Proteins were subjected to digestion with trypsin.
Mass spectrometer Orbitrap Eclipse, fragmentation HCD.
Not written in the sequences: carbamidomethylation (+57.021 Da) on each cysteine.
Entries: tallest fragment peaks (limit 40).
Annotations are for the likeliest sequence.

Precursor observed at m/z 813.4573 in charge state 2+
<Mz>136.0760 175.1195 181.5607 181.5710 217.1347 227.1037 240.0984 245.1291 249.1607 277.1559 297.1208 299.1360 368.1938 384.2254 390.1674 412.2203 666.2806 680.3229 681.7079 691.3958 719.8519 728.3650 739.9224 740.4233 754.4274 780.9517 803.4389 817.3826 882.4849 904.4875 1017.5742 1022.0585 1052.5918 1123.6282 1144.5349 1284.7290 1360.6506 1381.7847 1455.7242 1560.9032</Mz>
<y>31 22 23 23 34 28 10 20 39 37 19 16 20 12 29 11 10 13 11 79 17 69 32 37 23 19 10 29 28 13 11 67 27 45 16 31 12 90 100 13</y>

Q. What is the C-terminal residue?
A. It is arginine (R).

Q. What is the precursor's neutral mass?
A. 1624.900 Da [(m/z − 1.00728) × 2].

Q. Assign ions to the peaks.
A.
m/z 175.1195: y1
m/z 217.1347: a2
m/z 245.1291: b2
m/z 691.3958: y13++
m/z 739.9224: y14++
m/z 740.4233: y14++ 13C
m/z 803.4389: y7
m/z 904.4875: y8
m/z 1017.5742: y9
m/z 1284.7290: y12
m/z 1381.7847: y13

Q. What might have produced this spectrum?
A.
1. FPPPGILTGVK[Acetyl]SNTR (prob. 0.99)

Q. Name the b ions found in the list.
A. b2.

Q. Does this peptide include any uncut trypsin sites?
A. There are none.